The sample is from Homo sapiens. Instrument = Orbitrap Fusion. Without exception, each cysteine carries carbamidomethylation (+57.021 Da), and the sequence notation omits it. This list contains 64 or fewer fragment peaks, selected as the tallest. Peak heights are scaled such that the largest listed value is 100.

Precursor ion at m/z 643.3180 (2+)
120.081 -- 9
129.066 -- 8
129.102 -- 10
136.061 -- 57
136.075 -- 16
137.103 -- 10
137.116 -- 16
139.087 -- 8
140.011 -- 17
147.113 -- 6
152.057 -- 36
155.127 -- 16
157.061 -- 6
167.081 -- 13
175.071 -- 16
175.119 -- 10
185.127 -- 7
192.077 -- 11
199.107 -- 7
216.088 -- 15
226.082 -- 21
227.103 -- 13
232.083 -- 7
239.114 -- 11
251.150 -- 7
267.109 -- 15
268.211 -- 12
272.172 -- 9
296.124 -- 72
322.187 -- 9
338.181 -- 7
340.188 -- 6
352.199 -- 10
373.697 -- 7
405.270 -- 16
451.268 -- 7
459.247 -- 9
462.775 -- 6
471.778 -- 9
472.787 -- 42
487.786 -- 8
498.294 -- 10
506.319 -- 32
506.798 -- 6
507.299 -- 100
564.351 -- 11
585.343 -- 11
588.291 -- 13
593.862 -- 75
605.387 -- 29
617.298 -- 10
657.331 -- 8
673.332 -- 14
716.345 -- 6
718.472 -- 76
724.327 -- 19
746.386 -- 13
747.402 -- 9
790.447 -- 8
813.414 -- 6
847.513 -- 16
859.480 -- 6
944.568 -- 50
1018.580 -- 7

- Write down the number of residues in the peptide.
  Residue count: 11.

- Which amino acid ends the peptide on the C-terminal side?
  It is lysine (K).

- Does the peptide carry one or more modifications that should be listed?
  Yep: phosphorylation on S3 and a heavy SILAC label on K11.

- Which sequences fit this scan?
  {"SSS(ph)PELVTHLK(+8)": "98%"}

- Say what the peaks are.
  y9-H3PO4++ 507.299, y6 718.472, y8 944.568, y8++ 472.787, y4 506.319, y5 605.387, y1-H2O 137.116, y7 847.513, y1 155.127, y3 405.270, b2 175.071, y2 268.211, int THL 352.199, int VTH 338.181, int LVTH 451.268, int PEL 340.188, b2-H2O 157.061

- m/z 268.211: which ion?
  Ion y2 is the peak at m/z 268.211: the last 2 residues (LK), charge 1+.

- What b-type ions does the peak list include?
  b2.

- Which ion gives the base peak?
  m/z 507.299 is due to y9-H3PO4++, that is, the last 9 residues (SPELVTHLK), charge 2+ after loss of phosphoric acid.

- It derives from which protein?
  Rho GTPase-activating protein 1 (ARHGAP1, Q07960), residues 49 to 59.